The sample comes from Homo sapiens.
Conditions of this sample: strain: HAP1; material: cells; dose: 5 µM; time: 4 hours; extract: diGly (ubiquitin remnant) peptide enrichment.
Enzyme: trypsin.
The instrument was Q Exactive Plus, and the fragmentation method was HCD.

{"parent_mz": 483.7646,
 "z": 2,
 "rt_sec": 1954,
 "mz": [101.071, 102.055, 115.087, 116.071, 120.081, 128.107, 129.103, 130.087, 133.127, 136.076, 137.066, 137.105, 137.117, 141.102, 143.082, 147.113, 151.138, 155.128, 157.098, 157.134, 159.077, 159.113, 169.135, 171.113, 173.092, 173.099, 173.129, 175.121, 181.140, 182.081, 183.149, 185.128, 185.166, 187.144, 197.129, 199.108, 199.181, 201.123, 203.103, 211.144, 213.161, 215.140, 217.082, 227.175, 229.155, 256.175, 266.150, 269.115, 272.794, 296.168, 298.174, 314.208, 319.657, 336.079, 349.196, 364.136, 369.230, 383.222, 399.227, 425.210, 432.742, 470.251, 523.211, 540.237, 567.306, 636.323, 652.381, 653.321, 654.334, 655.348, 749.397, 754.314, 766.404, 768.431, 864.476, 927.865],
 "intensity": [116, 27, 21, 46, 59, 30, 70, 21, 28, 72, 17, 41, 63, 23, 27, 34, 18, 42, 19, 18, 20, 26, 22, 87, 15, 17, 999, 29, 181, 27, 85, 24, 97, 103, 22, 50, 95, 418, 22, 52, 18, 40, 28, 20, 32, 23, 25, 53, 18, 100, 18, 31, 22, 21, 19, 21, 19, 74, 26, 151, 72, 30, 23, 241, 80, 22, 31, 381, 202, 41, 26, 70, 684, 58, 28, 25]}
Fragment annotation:
ion	m/z
y1	181.140
y2	296.168
y3	425.210
y4	540.237
y5	653.321
y6	766.404
b2	201.123
b3	314.208
y4-NH3	523.211
a2	173.129
internal-VI-CO	185.166
internal-II-CO	199.181
internal-VI	213.161
internal-II	227.175
immonium E	102.055
What it could be:
1. TVIIDEDR[Label:13C(6)]	0.99
Molecular formula: C34[13C]6H69N11O16
Theoretical neutral mass: 965.5125 Da
Mass error: +2.2 ppm
Intensity explained: 58%
Bond coverage: 6 of 7
From protein: Adhesion G-protein coupled receptor V1 (ADGRV1, Q8WXG9)
Protein positions: 403-410
Species: Homo sapiens
Stretches of unproven order: T1-V2